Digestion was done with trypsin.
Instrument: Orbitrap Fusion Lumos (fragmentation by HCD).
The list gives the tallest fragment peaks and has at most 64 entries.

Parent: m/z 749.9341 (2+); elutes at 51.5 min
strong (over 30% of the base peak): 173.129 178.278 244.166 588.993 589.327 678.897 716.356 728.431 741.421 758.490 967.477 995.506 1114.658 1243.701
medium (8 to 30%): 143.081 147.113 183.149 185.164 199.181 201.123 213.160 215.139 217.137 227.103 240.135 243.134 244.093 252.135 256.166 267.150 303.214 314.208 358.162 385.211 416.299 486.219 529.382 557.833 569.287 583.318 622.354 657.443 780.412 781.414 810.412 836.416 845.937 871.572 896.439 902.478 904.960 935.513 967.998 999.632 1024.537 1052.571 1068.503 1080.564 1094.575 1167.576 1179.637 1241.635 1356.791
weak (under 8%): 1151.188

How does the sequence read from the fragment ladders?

Taking the precursor at m/z 749.9341 with its charge of 2+, we get a neutral mass of 1497.854 Da.

Start at 19.018 (water plus a proton) and follow the y series from the C-terminus:
y1 147.113: +128.095 = K
y2 303.214: +156.101 = R
y3 416.299: +113.085 = L/I
y4 529.382: +113.083 = L/I
y5 657.443: +128.061 = Q
y6 758.490: +101.047 = T
y7 871.572: +113.082 = L/I
y8 999.632: +128.060 = Q
y9 1114.658: +115.026 = D
y10 1243.701: +129.043 = E
y11 1356.791: +113.090 = L/I
Intact peptide (MH+) less the final y ion: 142.07 = maybe A + A

Here is the b series, read from the N-terminus and starting from a proton (1.007):
b 143.081: +142.074 = maybe A + A
b 256.166: +113.085 = L/I
b 385.211: +129.045 = E

So far the sequence reads <gap 142.074>LEDQLTQLLRK, with masses in place of the unread parts. Any L could be I.

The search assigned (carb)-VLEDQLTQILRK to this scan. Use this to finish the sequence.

- (carb)-V: calculated 142.074, observed 142.074
Whole peptide: calculated 1497.851 Da, measured 1497.854.

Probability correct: 85%
Interpreted peaks: 741.421 -> prec-17^2+, 678.897 -> y11^2+, 758.490 -> y6, 1114.658 -> y9, 1243.701 -> y10, 999.632 -> y8, 256.166 -> b2, 871.572 -> y7, 622.354 -> y10^2+, 147.113 -> y1, 303.214 -> y2, 557.833 -> y9^2+, 143.081 -> b1, 657.443 -> y5, 1179.637 -> b10-17, 358.162 -> int LED, 385.211 -> b3, 416.299 -> y3, 1356.791 -> y11, 486.219 -> int LEDQ, 529.382 -> y4